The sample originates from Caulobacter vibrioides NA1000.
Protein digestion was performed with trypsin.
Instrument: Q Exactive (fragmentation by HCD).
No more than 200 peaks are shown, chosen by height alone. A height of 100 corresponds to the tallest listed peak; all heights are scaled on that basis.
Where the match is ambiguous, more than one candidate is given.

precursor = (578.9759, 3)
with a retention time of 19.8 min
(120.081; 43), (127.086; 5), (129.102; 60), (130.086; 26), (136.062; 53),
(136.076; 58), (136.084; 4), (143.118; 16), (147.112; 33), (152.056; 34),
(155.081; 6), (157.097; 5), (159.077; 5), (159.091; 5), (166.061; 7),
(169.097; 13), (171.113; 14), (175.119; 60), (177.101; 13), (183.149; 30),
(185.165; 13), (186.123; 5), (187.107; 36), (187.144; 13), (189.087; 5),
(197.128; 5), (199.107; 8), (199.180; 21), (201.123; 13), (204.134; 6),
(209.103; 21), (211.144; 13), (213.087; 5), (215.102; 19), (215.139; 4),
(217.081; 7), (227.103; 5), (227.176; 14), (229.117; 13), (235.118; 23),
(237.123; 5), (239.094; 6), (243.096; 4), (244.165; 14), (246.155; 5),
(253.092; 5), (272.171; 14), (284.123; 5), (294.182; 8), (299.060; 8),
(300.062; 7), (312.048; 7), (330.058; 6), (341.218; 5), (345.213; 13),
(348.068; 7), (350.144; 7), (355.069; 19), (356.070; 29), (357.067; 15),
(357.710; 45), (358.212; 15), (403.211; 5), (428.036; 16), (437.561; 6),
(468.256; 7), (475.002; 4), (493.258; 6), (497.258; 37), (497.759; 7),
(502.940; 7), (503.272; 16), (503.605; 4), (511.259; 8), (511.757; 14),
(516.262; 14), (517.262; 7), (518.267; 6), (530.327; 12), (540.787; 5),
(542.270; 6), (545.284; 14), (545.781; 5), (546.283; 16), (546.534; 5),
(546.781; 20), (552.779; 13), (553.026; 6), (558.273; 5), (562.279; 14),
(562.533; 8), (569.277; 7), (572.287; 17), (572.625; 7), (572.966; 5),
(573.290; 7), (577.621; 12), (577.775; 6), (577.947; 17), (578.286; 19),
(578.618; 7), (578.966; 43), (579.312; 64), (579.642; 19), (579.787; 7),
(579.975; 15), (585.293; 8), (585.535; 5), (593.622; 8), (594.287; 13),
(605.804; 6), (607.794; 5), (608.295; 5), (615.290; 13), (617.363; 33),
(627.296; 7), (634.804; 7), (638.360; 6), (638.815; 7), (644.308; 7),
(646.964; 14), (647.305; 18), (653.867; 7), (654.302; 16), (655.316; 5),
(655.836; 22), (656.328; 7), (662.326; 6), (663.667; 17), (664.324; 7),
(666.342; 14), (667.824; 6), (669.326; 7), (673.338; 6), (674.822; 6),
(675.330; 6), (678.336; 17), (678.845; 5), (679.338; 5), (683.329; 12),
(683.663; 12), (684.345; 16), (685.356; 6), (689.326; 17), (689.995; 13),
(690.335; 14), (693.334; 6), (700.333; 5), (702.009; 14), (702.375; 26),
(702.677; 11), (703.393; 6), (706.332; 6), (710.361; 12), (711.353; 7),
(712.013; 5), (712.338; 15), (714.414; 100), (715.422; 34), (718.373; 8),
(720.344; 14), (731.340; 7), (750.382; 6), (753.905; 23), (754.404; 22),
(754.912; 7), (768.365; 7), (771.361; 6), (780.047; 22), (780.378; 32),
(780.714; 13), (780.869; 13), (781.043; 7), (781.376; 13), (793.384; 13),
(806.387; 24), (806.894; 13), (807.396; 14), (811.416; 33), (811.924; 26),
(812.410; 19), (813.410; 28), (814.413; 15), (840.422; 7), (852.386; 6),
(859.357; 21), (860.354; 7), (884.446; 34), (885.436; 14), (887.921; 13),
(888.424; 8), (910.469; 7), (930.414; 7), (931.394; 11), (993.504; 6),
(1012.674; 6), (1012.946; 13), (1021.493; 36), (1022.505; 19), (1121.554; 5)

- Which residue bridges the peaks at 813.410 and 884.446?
  The two peaks differ by 71.036; this matches alanine (A), residue mass 71.037.

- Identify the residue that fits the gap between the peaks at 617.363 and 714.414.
  It works out to 97.051, which fits proline (P) (residue mass 97.053).

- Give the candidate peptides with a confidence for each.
  LDAELRDAHPSEILR
Conf.: very strong

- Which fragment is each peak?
  y6 714.414
y1 175.119
y6^2 357.710
b9 1021.493
b8 884.446
y6 isotope 715.422
y14^2 811.416
y5 617.363
b7 813.410
y14^2 isotope 811.924
y13^2 753.905
y13^2 isotope 754.404
y6^2 isotope 358.212
b7 isotope 814.413
a2 201.123
b11-18^2 594.287
b2 229.117
y4 530.327
b9^2 511.259
y13^3 502.940
y13^2 2nd isotope 754.912
y11^2 653.867
a9 993.504
b12^2 667.824
prec-18^3 572.966